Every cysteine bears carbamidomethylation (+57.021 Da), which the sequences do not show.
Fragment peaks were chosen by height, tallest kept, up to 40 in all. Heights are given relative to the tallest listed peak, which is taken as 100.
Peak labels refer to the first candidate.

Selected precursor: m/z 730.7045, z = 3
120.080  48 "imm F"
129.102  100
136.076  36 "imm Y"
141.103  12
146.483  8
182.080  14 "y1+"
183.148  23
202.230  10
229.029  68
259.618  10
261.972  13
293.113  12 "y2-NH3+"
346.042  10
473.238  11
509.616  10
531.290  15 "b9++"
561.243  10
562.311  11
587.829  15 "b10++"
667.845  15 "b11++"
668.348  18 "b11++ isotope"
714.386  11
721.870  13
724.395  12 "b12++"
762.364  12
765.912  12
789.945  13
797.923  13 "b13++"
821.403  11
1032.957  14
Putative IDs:
1. KISVRQYADICLFNTAQY (strong, 90%)
Matched intensity: 34%
Bonds covered: 6 of 17
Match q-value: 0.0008
Measured neutral mass: 2189.092 Da
Stretches of unproven order: K1-D9, N14-Q17

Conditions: Organism of origin: Homo sapiens. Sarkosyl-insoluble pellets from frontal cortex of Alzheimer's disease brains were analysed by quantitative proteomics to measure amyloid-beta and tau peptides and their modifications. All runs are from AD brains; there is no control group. Sample details: material: frontal cortex; clinical group: Alzheimer's disease. Digestion protease: Lys-N. Data were collected with HCD fragmentation on Orbitrap Eclipse.